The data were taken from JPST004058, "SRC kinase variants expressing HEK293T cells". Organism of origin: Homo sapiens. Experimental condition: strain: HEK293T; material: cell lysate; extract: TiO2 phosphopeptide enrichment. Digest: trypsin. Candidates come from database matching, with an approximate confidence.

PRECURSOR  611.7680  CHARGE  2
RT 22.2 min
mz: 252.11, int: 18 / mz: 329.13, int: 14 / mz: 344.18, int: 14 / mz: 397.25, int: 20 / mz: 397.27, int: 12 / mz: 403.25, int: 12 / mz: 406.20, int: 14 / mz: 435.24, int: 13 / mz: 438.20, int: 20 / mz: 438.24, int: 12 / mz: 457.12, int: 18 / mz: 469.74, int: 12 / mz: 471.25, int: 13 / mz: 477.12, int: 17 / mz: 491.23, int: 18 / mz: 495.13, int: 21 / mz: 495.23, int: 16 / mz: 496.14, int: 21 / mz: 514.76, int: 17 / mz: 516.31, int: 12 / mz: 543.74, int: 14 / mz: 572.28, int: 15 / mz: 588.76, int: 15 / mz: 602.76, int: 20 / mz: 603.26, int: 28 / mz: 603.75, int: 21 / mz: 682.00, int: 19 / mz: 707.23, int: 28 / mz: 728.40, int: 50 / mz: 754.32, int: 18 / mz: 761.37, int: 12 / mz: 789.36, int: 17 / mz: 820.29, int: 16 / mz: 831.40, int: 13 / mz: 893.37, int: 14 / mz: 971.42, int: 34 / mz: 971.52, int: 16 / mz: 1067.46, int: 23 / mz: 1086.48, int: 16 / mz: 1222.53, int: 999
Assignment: HNY[Phospho]PDLVER
Confidence: 0.99
PTMs: phosphorylation on Y3
Monoisotopic mass: 1221.5180 Da
Precursor error: +2.9 ppm
Bond coverage: 4 of 8
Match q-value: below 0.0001
Fragment assignments:
mz,ion
1222.53,p
728.40,y6
971.42,y7
707.23,b5
603.26,p-NH3²⁺
1067.46,y8-H2O
495.13,b3
602.76,p-H2O²⁺
252.11,b2
477.12,b3-H2O
820.29,b6
516.31,y4